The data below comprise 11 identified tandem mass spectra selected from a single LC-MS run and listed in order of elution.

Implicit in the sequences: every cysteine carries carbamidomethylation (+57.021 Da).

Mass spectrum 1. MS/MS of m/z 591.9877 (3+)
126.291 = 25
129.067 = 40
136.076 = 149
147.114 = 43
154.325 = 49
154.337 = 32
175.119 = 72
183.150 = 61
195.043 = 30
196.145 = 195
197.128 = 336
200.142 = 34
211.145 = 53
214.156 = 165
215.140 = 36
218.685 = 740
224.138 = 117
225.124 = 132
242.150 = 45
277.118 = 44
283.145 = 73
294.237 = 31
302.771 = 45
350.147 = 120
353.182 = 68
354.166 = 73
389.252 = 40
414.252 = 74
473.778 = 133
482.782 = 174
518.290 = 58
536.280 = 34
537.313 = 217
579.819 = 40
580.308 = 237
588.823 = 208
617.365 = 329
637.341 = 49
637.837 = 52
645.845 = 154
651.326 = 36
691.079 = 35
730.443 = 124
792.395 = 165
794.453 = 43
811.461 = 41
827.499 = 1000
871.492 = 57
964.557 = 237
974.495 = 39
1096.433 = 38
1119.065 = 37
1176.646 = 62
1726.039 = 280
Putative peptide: QLEINPDHPIVETLR
P(correct): 0.99
Other contenders: none close
Elemental formula: C78H128N22O25
Backbone bonds with an ion: 10 of 14
Species: Drosophila melanogaster
Precursor neutral mass: 1772.941 Da
Assignments:
175.119: y1+
389.252: y3+
518.290: y4+
617.365: y5+
730.443: y6+
827.499: y7+
414.252: y7++
964.557: y8+
482.782: y8++
1176.646: y10+
588.823: y10++
645.845: y11++
242.150: b2+
473.778: y8-H2O++
579.819: y10-H2O++
224.138: b2-H2O+
225.124: b2-NH3+
353.182: b3-H2O+
354.166: b3-NH3+
580.308: b5-H2O+
792.395: b7-H2O+
214.156: a2+
183.150: internal PI-CO
197.128: internal TL-H2O
211.145: internal PI
215.140: internal TL
350.147: internal PDH

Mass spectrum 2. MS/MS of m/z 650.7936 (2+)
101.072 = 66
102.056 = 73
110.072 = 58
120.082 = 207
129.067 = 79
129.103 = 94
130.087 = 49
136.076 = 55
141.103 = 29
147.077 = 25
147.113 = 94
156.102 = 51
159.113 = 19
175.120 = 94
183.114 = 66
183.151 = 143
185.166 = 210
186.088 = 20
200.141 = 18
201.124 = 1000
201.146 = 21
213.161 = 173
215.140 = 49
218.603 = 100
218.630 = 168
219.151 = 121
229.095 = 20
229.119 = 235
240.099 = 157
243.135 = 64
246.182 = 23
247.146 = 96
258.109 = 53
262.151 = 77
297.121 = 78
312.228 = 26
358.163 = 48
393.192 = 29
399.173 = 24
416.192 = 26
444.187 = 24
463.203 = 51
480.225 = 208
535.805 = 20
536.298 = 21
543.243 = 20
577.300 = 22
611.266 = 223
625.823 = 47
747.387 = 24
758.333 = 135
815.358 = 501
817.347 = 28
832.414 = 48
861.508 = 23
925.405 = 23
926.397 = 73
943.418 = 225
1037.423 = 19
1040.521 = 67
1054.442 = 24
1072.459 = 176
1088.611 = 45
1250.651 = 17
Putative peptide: DIEQGFMSMSR
P(correct): 0.90
Other contenders: none close
Elemental formula: C53H85N15O19S2
Backbone bonds with an ion: 9 of 10
Species: Drosophila melanogaster
Precursor neutral mass: 1299.573 Da
Assignments:
175.120: y1+
262.151: y2+
393.192: y3+
480.225: y4+
611.266: y5+
758.333: y6+
815.358: y7+
943.418: y8+
1072.459: y9+
229.119: b2+
358.163: b3+
543.243: b5+
463.203: y4-NH3+
399.173: y7-H2O++
925.405: y8-H2O+
926.397: y8-NH3+
1054.442: y9-H2O+
201.124: a2+
186.088: internal QG
215.140: internal IE-CO
240.099: internal EQ-H2O
243.135: internal IE
258.109: internal EQ
101.072: immonium Q
102.056: immonium E
120.082: immonium F

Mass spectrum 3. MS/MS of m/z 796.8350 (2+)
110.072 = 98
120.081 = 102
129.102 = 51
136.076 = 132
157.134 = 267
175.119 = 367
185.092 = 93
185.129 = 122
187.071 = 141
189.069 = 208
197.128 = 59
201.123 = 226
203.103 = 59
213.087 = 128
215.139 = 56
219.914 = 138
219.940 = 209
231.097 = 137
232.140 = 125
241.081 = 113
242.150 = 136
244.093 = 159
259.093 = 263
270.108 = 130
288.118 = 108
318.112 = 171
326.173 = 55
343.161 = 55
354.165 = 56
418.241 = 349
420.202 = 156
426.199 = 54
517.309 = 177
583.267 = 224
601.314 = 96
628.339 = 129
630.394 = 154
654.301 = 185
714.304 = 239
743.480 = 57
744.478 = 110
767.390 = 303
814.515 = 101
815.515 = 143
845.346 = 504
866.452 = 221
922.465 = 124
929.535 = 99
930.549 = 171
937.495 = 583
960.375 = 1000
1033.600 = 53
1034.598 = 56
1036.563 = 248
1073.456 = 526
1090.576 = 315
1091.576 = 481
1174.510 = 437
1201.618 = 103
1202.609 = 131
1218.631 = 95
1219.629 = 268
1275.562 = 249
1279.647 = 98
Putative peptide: MGETTIDMMYGGMR
P(correct): 0.99
Other contenders: none close
Elemental formula: C64H105N17O22S4
Backbone bonds with an ion: 10 of 13
Precursor neutral mass: 1591.655 Da
Assignments:
175.119: y1+
420.202: y4+
583.267: y5+
714.304: y6+
845.346: y7+
960.375: y8+
1073.456: y9+
1174.510: y10+
1275.562: y11+
189.069: b2+
318.112: b3+
270.108: internal GET-H2O
288.118: internal GET
136.076: immonium Y

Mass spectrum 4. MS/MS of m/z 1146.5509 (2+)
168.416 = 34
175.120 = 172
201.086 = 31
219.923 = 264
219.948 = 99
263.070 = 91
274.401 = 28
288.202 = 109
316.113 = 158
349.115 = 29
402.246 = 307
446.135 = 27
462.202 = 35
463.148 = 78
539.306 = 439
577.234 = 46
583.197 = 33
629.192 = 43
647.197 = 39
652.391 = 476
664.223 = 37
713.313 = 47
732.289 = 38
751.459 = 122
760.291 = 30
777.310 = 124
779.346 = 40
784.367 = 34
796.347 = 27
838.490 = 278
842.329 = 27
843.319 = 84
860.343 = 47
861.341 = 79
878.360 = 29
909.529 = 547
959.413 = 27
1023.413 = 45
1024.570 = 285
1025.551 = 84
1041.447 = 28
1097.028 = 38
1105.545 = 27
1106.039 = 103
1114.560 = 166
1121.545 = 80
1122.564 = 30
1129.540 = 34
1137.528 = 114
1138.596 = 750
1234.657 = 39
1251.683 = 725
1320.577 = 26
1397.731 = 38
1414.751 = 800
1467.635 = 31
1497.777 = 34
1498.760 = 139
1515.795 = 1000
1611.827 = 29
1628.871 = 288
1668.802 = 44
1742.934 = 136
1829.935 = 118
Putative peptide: AEDM[Oxidation]SNLTYLNDASVLHNLR
P(correct): 0.99
Other contenders: none close
Elemental formula: C96H154N28O35S
Backbone bonds with an ion: 18 of 19
Precursor neutral mass: 2291.087 Da
Assignments:
175.120: y1+
288.202: y2+
402.246: y3+
539.306: y4+
652.391: y5+
751.459: y6+
838.490: y7+
909.529: y8+
1024.570: y9+
1138.596: y10+
1251.683: y11+
1414.751: y12+
1515.795: y13+
1628.871: y14+
1742.934: y15+
1829.935: y16+
201.086: b2+
316.113: b3+
463.148: b4+
664.223: b6+
777.310: b7+
878.360: b8+
1234.657: y11-NH3+
1397.731: y12-NH3+
1497.777: y13-H2O+
1498.760: y13-NH3+
1611.827: y14-NH3+
647.197: b6-NH3+
713.313: b7-CH4SO+
760.291: b7-NH3+
860.343: b8-H2O+
861.341: b8-NH3+
1023.413: b9-H2O+
1114.560: parent-CH4SO++
263.070: internal DM[Oxidation]
462.202: internal M[Oxidation]SNL

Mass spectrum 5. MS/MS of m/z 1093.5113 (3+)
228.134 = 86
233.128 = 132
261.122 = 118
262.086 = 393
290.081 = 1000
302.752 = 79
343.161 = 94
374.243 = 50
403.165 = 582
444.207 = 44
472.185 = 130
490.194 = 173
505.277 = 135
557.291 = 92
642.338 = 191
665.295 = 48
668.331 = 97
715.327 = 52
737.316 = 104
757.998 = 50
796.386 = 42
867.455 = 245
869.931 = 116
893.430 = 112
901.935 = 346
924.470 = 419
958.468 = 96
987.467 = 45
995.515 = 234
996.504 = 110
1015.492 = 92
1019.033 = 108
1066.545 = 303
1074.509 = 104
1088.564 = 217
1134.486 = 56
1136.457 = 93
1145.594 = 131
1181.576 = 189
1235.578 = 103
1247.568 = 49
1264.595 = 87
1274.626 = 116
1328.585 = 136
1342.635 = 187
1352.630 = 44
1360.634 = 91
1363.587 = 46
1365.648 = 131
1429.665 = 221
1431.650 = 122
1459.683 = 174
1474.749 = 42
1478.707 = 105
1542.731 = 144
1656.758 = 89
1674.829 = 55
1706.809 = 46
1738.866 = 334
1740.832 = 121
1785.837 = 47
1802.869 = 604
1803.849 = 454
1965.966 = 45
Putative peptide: CELSSSQQTDINLPYLTM[Oxidation]DAAGPQHMNLK
P(correct): 0.99
Other contenders: none close
Elemental formula: C137H220N38O49S3
Backbone bonds with an ion: 18 of 28
Species: Drosophila melanogaster
Precursor neutral mass: 3277.512 Da
Assignments:
374.243: y3+
505.277: y4+
642.338: y5+
867.455: y7+
924.470: y8+
995.515: y9+
1066.545: y10+
1181.576: y11+
1328.585: y12+
1429.665: y13+
715.327: y13++
1542.731: y14+
1802.869: y16+
901.935: y16++
958.468: y17++
1015.492: y18++
290.081: b2+
403.165: b3+
490.194: b4+
1136.457: b10+
1363.587: b12+
1738.866: y16-CH4SO+
1785.837: y16-NH3+
869.931: y16-CH4SO++
893.430: y16-NH3++
1235.578: y22-NH3++
1342.635: y24-H2O++
472.185: b4-H2O+
262.086: a2+
228.134: internal IN
233.128: internal PY-CO
261.122: internal PY
343.161: internal DIN
444.207: internal TDIN
737.316: internal PYLTM[Oxidation]D

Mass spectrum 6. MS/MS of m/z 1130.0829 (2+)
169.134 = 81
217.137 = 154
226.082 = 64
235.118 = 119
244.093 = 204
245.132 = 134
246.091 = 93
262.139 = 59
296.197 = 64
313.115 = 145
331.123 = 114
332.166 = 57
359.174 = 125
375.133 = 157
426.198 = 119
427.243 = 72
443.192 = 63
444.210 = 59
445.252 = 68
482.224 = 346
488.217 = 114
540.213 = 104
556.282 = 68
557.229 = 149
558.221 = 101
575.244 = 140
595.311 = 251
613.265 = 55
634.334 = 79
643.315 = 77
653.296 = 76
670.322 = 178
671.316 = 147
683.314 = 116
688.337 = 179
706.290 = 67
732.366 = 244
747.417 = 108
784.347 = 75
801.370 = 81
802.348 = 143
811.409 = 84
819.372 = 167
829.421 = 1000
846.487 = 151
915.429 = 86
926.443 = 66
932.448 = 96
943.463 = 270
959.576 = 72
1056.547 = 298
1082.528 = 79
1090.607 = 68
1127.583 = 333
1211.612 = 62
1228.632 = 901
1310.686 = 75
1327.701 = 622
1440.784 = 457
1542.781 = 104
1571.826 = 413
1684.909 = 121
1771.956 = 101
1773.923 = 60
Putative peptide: IMNESLMLVTALNPHIGYDK
P(correct): 0.99
Other contenders: none close
Elemental formula: C100H163N25O30S2
Backbone bonds with an ion: 16 of 19
Precursor neutral mass: 2258.151 Da
Assignments:
262.139: y2+
482.224: y4+
595.311: y5+
732.366: y6+
829.421: y7+
943.463: y8+
1056.547: y9+
1127.583: y10+
1228.632: y11+
1327.701: y12+
1440.784: y13+
1571.826: y14+
1684.909: y15+
1771.956: y16+
245.132: b2+
359.174: b3+
488.217: b4+
575.244: b5+
688.337: b6+
819.372: b7+
811.409: y7-H2O+
926.443: y8-NH3+
1211.612: y11-NH3+
558.221: b5-NH3+
670.322: b6-H2O+
801.370: b7-H2O+
802.348: b7-NH3+
915.429: b8-NH3+
217.137: a2+
226.082: internal NE-H2O
235.118: internal PH
244.093: internal NE
246.091: internal MN
313.115: internal NES-H2O
331.123: internal NES
332.166: internal SLM
375.133: internal MNE
444.210: internal NESL
683.314: internal PHIGYD

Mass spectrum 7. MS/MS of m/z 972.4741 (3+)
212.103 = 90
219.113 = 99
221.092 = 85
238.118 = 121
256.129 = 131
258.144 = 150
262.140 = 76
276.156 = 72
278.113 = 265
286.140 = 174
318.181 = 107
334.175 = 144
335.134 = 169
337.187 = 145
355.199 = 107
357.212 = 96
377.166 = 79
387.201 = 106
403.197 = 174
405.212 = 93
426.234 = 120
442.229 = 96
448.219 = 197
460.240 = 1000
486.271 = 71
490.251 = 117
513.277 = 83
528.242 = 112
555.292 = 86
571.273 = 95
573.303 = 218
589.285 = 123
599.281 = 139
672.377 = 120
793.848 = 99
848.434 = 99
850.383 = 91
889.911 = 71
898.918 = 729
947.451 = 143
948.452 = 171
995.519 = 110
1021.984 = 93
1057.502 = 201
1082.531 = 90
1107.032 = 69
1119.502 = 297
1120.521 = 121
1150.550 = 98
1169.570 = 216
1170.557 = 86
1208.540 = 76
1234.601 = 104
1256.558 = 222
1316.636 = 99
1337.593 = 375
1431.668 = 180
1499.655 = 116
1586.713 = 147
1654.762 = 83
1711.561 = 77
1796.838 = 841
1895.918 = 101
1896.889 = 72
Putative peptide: IGYNPASVAFVPISGWHGDNMLEPSEK
P(correct): 0.99
Other contenders: none close
Elemental formula: C132H195N33O40S
Backbone bonds with an ion: 17 of 26
Species: Drosophila melanogaster
Precursor neutral mass: 2914.400 Da
Assignments:
276.156: y2+
460.240: y4+
589.285: y5+
947.451: y8+
1119.502: y10+
1256.558: y11+
1499.655: y13+
1586.713: y14+
793.848: y14++
850.383: y15++
1796.838: y16+
898.918: y16++
1895.918: y17+
948.452: y17++
1021.984: y18++
1057.502: y19++
1107.032: y20++
1150.550: y21++
1234.601: y23++
334.175: b3+
448.219: b4+
258.144: y2-H2O+
442.229: y4-H2O+
571.273: y5-H2O+
286.140: y5-H2O++
889.911: y16-H2O++
528.242: b5-NH3+
599.281: b6-NH3+
212.103: internal NP
219.113: internal AF
221.092: internal GY
238.118: internal PAS-H2O
256.129: internal PAS
278.113: internal YN
318.181: internal VAF
335.134: internal GYN
355.199: internal PASV
405.212: internal SVAF
426.234: internal PASVA
573.303: internal PASVAF
Likely also present: IGDVQDFSSFTSAVIDDK [z=2] - y2+ 262.140, y3+ 377.166, y4+ 490.251, y8+ 848.434, y10+ 1082.531, y11+ 1169.570, y12+ 1316.636, y13+ 1431.668

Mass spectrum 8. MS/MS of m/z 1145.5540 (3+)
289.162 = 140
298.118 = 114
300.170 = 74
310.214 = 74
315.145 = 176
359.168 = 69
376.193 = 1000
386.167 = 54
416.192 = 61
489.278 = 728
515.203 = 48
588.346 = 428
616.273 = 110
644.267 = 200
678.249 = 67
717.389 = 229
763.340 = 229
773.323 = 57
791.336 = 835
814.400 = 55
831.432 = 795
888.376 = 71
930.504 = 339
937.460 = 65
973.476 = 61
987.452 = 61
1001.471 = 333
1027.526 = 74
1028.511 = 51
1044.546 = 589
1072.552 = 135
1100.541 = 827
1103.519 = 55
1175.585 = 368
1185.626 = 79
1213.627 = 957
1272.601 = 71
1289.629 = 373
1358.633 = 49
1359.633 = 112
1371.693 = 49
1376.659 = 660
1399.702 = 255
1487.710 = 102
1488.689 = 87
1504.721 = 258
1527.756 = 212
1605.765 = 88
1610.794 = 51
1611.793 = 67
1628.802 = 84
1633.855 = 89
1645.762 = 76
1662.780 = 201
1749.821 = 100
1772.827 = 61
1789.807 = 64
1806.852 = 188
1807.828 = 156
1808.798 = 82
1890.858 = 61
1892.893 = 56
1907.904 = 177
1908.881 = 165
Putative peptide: LYDDHFPLVIWQTGSGTQSNMNVNEVISNR
P(correct): 0.99
Other contenders: none close
Elemental formula: C150H228N42O49S
Backbone bonds with an ion: 23 of 29
Species: Drosophila melanogaster
Precursor neutral mass: 3433.640 Da
Assignments:
289.162: y2+
376.193: y3+
489.278: y4+
588.346: y5+
717.389: y6+
831.432: y7+
930.504: y8+
1044.546: y9+
1175.585: y10+
1289.629: y11+
1376.659: y12+
1504.721: y13+
1605.765: y14+
1662.780: y15+
1749.821: y16+
1806.852: y17+
1907.904: y18+
644.267: b5+
791.336: b6+
1001.471: b8+
1100.541: b9+
1213.627: b10+
1399.702: b11+
1527.756: b12+
1628.802: b13+
1359.633: b24++
359.168: y3-NH3+
814.400: y7-NH3+
1027.526: y9-NH3+
1272.601: y11-NH3+
1645.762: y15-NH3+
1789.807: y17-NH3+
1890.858: y18-NH3+
773.323: b6-H2O+
1610.794: b13-H2O+
1611.793: b13-NH3+
616.273: a5+
763.340: a6+
973.476: a8+
1072.552: a9+
1185.626: a10+
300.170: internal IW
310.214: internal PLV
315.145: internal WQ
416.192: internal WQT

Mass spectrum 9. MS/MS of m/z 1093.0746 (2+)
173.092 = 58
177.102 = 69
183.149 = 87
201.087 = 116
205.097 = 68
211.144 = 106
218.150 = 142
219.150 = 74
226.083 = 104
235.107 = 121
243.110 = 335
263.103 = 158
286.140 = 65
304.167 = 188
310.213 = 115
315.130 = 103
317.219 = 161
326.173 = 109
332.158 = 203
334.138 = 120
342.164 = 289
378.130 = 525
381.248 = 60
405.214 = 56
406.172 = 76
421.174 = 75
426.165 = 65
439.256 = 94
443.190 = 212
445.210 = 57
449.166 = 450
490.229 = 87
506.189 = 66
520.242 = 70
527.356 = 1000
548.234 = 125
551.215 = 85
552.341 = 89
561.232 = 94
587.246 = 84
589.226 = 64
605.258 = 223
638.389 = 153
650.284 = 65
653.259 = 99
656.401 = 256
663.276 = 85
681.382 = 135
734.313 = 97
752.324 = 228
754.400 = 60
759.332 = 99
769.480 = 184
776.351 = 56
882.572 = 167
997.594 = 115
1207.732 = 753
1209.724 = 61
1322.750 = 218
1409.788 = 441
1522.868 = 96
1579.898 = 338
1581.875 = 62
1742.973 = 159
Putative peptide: AENQYGLSDPLDIIEPIVAK
P(correct): 0.99
Other contenders: none close
Elemental formula: C98H157N23O33
Backbone bonds with an ion: 15 of 19
Species: Drosophila melanogaster
Precursor neutral mass: 2184.135 Da
Assignments:
218.150: y2+
317.219: y3+
527.356: y5+
656.401: y6+
769.480: y7+
882.572: y8+
997.594: y9+
1207.732: y11+
1322.750: y12+
1409.788: y13+
1522.868: y14+
1579.898: y15+
1742.973: y16+
201.087: b2+
315.130: b3+
443.190: b4+
663.276: b6+
776.351: b7+
638.389: y6-H2O+
426.165: b4-NH3+
589.226: b5-NH3+
759.332: b7-NH3+
173.092: a2+
183.149: internal PL-CO
211.144: internal PL
243.110: internal NQ
310.213: internal PIV
326.173: internal DPL
381.248: internal PIVA
406.172: internal NQY
439.256: internal PLDI
552.341: internal PLDII
681.382: internal PLDIIE

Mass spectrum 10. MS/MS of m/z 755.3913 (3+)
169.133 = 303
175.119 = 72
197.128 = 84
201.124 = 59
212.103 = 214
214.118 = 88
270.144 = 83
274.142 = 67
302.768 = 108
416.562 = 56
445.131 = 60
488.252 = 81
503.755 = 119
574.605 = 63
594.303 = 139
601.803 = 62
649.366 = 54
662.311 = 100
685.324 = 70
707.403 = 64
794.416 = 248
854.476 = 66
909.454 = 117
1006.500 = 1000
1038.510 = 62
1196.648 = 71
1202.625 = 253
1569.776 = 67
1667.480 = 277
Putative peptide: SSLPNYLSSLPVPDSIGGWFK
P(correct): 0.90
Other contenders: none close
Elemental formula: C106H158N24O31
Backbone bonds with an ion: 6 of 20
Species: Drosophila melanogaster
Precursor neutral mass: 2263.152 Da
Assignments:
594.303: y5+
794.416: y7+
909.454: y8+
1006.500: y9+
503.755: y9++
1202.625: y11+
601.803: y11++
662.311: b6+
270.144: b3-H2O+
169.133: internal PV-CO
197.128: internal PV
201.124: internal SL
212.103: internal PN
488.252: internal LPNY

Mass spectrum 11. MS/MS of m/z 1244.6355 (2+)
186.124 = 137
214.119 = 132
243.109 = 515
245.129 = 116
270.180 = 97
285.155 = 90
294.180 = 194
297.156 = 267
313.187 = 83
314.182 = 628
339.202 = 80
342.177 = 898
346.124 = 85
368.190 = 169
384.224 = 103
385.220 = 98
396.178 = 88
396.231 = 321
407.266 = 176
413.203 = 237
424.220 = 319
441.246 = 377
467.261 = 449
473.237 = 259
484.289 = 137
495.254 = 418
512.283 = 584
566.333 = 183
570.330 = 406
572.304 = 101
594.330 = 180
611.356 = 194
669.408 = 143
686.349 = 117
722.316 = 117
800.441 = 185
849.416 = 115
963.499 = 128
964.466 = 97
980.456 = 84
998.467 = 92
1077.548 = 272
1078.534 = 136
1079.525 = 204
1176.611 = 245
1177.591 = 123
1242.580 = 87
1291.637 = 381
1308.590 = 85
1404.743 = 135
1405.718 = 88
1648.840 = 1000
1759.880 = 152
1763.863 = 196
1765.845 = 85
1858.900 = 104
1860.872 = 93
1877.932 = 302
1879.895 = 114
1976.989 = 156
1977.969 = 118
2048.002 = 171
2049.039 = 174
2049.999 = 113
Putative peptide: GANVVAVNDPFIDVNYMVYLFK
P(correct): 0.99
Other contenders: none close
Elemental formula: C117H174N26O32S
Backbone bonds with an ion: 17 of 21
Species: Drosophila melanogaster
Precursor neutral mass: 2487.256 Da
Assignments:
294.180: y2+
407.266: y3+
570.330: y4+
669.408: y5+
800.441: y6+
963.499: y7+
1077.548: y8+
1176.611: y9+
1291.637: y10+
1404.743: y11+
1648.840: y13+
1763.863: y14+
1877.932: y15+
1976.989: y16+
2048.002: y17+
243.109: b3+
342.177: b4+
441.246: b5+
512.283: b6+
611.356: b7+
1860.872: y15-NH3+
424.220: b5-NH3+
495.254: b6-NH3+
594.330: b7-NH3+
314.182: a4+
484.289: a6+
186.124: internal NV-CO
214.119: internal NV
245.129: internal PF
270.180: internal VVA
285.155: internal ANV
313.187: internal NVV
384.224: internal ANVV
473.237: internal DPFI
572.304: internal PFIDV
686.349: internal PFIDVN

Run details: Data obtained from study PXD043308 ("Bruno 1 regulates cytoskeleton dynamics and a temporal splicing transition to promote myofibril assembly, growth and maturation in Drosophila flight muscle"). Sample from Drosophila melanogaster. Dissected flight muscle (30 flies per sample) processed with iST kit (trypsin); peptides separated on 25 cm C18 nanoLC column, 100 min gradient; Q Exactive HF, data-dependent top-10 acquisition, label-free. The sample: material: flight muscle. Peptides were produced with trypsin as the protease. Instrument used: Q Exactive HF. Fragmentation used: HCD.